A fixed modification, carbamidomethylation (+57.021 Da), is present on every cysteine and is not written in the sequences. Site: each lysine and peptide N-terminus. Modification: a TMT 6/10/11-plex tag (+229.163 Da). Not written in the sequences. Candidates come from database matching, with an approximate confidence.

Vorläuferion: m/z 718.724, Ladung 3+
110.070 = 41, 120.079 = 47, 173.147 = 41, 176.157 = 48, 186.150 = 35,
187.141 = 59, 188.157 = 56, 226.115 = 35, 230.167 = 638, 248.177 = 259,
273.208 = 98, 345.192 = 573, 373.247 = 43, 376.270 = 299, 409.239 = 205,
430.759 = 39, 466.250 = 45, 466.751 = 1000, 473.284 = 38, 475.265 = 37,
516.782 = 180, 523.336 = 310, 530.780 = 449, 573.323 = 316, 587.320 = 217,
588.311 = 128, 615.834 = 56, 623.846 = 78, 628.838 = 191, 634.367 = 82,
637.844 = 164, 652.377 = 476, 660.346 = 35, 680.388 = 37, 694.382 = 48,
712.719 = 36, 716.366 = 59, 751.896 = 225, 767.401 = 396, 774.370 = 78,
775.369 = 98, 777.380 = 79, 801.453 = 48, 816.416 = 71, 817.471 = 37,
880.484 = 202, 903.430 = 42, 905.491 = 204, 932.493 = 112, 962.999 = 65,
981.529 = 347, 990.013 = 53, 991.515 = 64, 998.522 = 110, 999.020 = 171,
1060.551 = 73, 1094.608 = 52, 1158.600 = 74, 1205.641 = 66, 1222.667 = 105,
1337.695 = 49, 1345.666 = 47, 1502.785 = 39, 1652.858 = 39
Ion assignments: {"Imm-F": 120.079, "whole tag": 230.167, "b1": 345.192, "y1": 376.270, "b3 2+": 409.239, "b4 2+": 466.751, "int(KD)": 473.284, "y2": 523.336, "b5 2+": 530.780, "b6 2+": 587.320, "int(KDD)": 588.311, "b7-H2O 2+": 628.838, "y3-H2O": 634.367, "b7 2+": 637.844, "y3": 652.377, "y9-H2O 2+": 660.346, "b8 2+": 694.382, "p-H2O 3+": 712.719, "int(KDDQ)": 716.366, "b9 2+": 751.896, "y4": 767.401, "b10 2+": 816.416, "b3": 817.471, "y5": 880.484, "y11 2+": 905.491, "b4": 932.493, "y6": 981.529, "b5": 1060.551, "y7": 1094.608, "y8-NH3": 1205.641, "y8": 1222.667, "y9": 1337.695, "b9": 1502.785}
Shortlist:
1. N[Deamidated]KDDQITLDEFK (0.99)
Modifications: deamidation on N1; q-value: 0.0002; Protein match: Visinin-like protein 1 (Vsnl1, P62761); Location: 161-172; Precursor neutral mass: 2153.150 Da

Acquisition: Sampled organism(s): Mus musculus. Experimental condition: run type: fraction series; material: striatum; mixed conditions: vehicle + L-dopa and sitagliptin + L-dopa; fraction: fraction 09. Proteins were proteolysed with trypsin. The mass spectrometer used was Orbitrap Exploris 240, with HCD as the fragmentation method.